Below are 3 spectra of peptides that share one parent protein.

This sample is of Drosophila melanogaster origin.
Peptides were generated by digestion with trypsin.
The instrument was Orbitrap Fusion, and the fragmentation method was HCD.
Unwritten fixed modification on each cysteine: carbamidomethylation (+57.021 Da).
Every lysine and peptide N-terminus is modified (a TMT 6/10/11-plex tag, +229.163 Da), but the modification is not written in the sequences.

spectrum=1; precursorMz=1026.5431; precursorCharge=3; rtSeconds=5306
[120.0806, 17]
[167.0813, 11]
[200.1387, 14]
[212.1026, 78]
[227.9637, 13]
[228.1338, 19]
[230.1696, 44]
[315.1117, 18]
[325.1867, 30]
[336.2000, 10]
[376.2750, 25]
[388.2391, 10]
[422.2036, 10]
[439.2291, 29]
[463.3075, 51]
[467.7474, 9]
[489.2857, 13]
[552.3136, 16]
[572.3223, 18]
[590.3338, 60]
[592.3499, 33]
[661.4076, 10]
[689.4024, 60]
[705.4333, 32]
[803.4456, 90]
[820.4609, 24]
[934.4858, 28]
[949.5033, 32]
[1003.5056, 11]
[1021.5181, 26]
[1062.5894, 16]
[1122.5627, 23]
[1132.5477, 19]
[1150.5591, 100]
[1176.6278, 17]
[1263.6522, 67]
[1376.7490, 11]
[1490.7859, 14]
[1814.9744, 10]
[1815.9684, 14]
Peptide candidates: {"ASTTVNMSEIPNINISNLEDLESK": 0.99}
Peak labels: 376.2750 y1; 463.3075 y2; 592.3499 y3; 705.4333 y4; 820.4609 y5; 949.5033 y6; 1062.5894 y7; 1176.6278 y8; 1376.7490 y10; 1490.7859 y11; 388.2391 b2; 489.2857 b3; 590.3338 b4; 689.4024 b5; 803.4456 b6; 934.4858 b7; 1021.5181 b8; 1150.5591 b9; 1263.6522 b10; 572.3223 b4-H2O; 1003.5056 b8-H2O; 1132.5477 b9-H2O; 661.4076 a5; 1122.5627 a9; 200.1387 internal-NI-CO; 212.1026 internal-PN; 228.1338 internal-NI; 325.1867 internal-IPN; 439.2291 internal-PNIN; 552.3136 internal-PNINI; 230.1696 tag ion

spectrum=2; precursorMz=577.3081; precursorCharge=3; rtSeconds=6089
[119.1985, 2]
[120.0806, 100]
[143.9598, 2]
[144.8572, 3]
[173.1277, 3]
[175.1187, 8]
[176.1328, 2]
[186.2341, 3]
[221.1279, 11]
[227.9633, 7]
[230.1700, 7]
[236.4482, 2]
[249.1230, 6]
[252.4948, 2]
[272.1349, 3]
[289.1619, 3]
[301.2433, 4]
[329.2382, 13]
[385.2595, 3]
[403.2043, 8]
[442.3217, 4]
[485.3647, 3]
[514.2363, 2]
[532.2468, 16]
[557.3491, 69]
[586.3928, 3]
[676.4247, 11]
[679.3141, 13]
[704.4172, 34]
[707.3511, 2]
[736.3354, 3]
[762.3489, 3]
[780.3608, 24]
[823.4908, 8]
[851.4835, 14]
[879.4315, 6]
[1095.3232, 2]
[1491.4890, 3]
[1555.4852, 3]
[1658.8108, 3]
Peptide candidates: {"VIDFFVTFENNR": 0.99}
Peak labels: 175.1187 y1; 289.1619 y2; 403.2043 y3; 532.2468 y4; 679.3141 y5; 780.3608 y6; 879.4315 y7; 329.2382 b1; 442.3217 b2; 557.3491 b3; 704.4172 b4; 851.4835 b5; 272.1349 y2-NH3; 514.2363 y4-H2O; 762.3489 y6-H2O; 301.2433 a1; 676.4247 a4; 823.4908 a5; 221.1279 internal-TF-CO; 249.1230 internal-TF; 120.0806 imm(F); 230.1700 tag ion

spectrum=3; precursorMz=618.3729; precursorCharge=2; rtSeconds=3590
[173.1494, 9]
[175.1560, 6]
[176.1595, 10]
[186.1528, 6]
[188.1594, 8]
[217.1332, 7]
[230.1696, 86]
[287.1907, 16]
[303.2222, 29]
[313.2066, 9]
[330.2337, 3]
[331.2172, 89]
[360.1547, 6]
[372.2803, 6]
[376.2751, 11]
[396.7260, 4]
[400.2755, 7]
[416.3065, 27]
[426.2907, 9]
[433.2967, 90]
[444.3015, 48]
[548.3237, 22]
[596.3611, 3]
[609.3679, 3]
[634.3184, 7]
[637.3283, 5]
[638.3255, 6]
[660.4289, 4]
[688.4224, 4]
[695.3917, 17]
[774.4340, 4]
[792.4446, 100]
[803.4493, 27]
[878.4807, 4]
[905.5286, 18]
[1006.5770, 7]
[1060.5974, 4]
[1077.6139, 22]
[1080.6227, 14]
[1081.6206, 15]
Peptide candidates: {"TLPFDGK": 0.99}
Peak labels: 376.2751 y1; 433.2967 y2; 548.3237 y3; 695.3917 y4; 792.4446 y5; 396.7260 y5²⁺; 905.5286 y6; 331.2172 b1; 444.3015 b2; 688.4224 b4; 803.4493 b5; 774.4340 y5-H2O; 426.2907 b2-H2O; 303.2222 a1; 416.3065 a2; 660.4289 a4; 609.3679 p-H2O²⁺; 360.1547 internal-PFD; 230.1696 tag ion

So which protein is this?
Lethal(2) giant larvae protein (l(2)gl, P08111).

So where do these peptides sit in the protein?
TLPFDGK (121-127), VIDFFVTFENNR (328-339), ASTTVNMSEIPNINISNLEDLESK (1095-1118).

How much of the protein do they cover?
covered=43; length=1161 residues; coverage=4%